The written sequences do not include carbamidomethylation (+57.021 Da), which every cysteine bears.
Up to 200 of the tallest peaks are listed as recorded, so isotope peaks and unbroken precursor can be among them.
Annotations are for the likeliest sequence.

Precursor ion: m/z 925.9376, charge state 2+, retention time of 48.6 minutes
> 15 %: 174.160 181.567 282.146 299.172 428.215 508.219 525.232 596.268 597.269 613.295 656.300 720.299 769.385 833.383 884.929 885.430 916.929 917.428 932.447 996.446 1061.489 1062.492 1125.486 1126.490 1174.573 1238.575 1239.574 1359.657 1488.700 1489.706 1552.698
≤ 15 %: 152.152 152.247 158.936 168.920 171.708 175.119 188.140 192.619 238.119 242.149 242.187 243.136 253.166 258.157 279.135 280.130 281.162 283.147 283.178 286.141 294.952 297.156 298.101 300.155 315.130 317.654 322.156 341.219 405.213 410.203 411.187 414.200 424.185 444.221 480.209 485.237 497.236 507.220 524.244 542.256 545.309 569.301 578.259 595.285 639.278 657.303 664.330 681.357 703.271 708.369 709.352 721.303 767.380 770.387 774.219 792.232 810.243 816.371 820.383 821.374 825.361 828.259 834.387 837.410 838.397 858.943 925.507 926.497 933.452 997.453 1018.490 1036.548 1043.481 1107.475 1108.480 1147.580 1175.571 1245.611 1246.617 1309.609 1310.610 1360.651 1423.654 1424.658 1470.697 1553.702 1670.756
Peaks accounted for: y1 = 175.119; y2 = 322.156; y4 = 508.219; y6 = 720.299; y7 = 833.383; y8 = 996.446; y9 = 1125.486; y10 = 1238.575; y11 = 1309.609; y12 = 1423.654; y13 = 1552.698; b2 = 299.172; b3 = 428.215; b4 = 542.256; b5 = 613.295; b8 = 1018.490; y2-CH4SO = 258.157; y4-CH4SO = 444.221; y6-CH4SO = 656.300; y6-NH3 = 703.271; y7-CH4SO = 769.385; y8-CH4SO = 932.447; y9-CH4SO = 1061.489; y9-H2O = 1107.475; y10-CH4SO = 1174.573; y11-CH4SO = 1245.611; y12-CH4SO = 1359.657; y13-CH4SO = 1488.700; b2-H2O = 281.162; b2-NH3 = 282.146; b3-H2O = 410.203; b3-NH3 = 411.187; b4-H2O = 524.244; b4-NH3 = 525.232; b5-H2O = 595.285; b5-NH3 = 596.268; b6-H2O = 708.369; b6-NH3 = 709.352; b7-H2O = 837.410; b7-NH3 = 838.397; prec-H2O^2 = 916.929; IE internal = 243.136; K[Acetyl]E internal = 300.155; ENA internal = 315.130; K[Acetyl]EN internal = 414.200; K[Acetyl]ENA internal = 485.237; b2-NH3+i = 283.147; b5-NH3+i = 597.269; y6-CH4SO+i = 657.303; y6+i = 721.303; y7-CH4SO+i = 770.387; y7+i = 834.387; prec-H2O^2+i = 917.428; y8-CH4SO+i = 933.452; y8+i = 997.453; y9-CH4SO+i = 1062.492; y9-H2O+i = 1108.480; y9+i = 1126.490; y10-CH4SO+i = 1175.571; y10+i = 1239.574; y11-CH4SO+i = 1246.617; y11+i = 1310.610; y12-CH4SO+i = 1360.651; y12+i = 1424.658; y13-CH4SO+i = 1489.706; y13+i = 1553.702
Candidate sequences:
- QK[Acetyl]ENAIEYLPDGEM[Oxidation]R [very strong]
Modifications: acetylation on K2 and oxidation on M14
Elemental formula: C78H123N21O29S
Error: +4.9 ppm
Cleavages seen: 11 of 14
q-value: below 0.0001
Protein: Large subunit GTPase 1 (LSG1, P53145)
Location: 38-52
Precursor neutral mass: 1849.861 Da
Order not fixed by the main ion series: Q1-K2, P10-D11, G12-E13

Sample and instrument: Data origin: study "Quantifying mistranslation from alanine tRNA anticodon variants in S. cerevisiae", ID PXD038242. Derived from Saccharomyces cerevisiae. Cleavage enzyme: trypsin. Mass spectrometer: Orbitrap Eclipse. Fragmentation method: HCD.